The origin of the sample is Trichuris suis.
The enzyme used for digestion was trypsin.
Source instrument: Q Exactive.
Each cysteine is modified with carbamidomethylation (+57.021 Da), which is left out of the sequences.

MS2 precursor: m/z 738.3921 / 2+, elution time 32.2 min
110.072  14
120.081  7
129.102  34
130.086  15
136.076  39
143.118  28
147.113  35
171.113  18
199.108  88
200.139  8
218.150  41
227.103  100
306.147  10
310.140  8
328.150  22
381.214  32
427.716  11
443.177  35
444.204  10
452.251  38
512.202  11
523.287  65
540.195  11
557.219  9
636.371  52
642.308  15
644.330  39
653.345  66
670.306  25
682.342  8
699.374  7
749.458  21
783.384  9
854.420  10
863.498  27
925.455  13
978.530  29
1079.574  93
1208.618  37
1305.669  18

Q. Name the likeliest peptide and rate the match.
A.
1. VAPETDNLIAAYAK	confident

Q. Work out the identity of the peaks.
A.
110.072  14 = ?
120.081  7 = ?
129.102  34 = y1-H2O+
130.086  15 = y1-NH3+
136.076  39 = imm(Y)
143.118  28 = a2+
147.113  35 = y1+
171.113  18 = b2+
199.108  88 = PE-CO internal
200.139  8 = y2-H2O+
218.150  41 = y2+
227.103  100 = PE internal
306.147  10 = AAY internal
310.140  8 = PET-H2O internal
328.150  22 = PET internal
381.214  32 = y3+
427.716  11 = ?
443.177  35 = PETD internal
444.204  10 = ?
452.251  38 = y4+
512.202  11 = ?
523.287  65 = y5+
540.195  11 = ?
557.219  9 = PETDN internal
636.371  52 = y6+
642.308  15 = ?
644.330  39 = y12-H2O++
653.345  66 = y12++
670.306  25 = PETDNL internal
682.342  8 = ?
699.374  7 = ?
749.458  21 = y7+
783.384  9 = ?
854.420  10 = ?
863.498  27 = y8+
925.455  13 = ?
978.530  29 = y9+
1079.574  93 = y10+
1208.618  37 = y11+
1305.669  18 = y12+

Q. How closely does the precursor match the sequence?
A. Error in ppm: +2.0 (calculated m/z 738.3907).

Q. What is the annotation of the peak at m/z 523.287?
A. At m/z 523.287: y5+, corresponding to the last 5 residues (AAYAK), charge 1+.

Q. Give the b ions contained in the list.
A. b2.